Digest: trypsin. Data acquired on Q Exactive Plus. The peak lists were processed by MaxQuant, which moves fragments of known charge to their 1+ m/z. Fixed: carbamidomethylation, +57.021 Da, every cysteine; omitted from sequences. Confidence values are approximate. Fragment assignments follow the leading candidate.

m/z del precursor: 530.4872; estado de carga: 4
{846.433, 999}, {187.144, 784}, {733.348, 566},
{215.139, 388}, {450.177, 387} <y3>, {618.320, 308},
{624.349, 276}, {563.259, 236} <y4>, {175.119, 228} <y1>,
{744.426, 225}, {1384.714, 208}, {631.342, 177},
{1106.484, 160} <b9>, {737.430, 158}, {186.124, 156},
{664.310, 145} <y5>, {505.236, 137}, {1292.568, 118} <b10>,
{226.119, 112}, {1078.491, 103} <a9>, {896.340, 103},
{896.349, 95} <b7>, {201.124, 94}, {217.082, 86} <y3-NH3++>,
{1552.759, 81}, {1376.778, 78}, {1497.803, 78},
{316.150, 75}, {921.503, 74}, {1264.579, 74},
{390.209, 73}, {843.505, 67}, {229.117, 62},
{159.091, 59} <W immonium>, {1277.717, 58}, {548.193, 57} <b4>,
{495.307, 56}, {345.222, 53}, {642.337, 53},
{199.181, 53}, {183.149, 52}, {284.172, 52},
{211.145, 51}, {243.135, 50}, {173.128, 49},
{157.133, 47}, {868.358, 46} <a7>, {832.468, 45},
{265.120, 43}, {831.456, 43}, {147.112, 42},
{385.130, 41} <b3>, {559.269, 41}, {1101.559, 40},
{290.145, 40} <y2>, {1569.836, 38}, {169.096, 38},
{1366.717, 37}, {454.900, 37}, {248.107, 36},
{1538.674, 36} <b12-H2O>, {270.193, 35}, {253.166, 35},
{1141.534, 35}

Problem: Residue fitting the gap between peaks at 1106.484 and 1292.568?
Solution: Gap: 186.084 | Match: tryptophan (W) | Residue mass: 186.079

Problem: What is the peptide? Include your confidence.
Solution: CSHYPNHPLWYTLCDR
Confidence in the match: 99%

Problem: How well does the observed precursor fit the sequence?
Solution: Compared with the calculated m/z (530.4873), the error amounts to -0.1 ppm.

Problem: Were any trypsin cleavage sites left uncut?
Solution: Count: 0.

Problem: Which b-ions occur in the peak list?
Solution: b3, b4, b7, b9 and b10.

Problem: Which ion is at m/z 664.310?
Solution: Peak at m/z 664.310, assigned y5: the last 5 residues (TLCDR), charge 1+.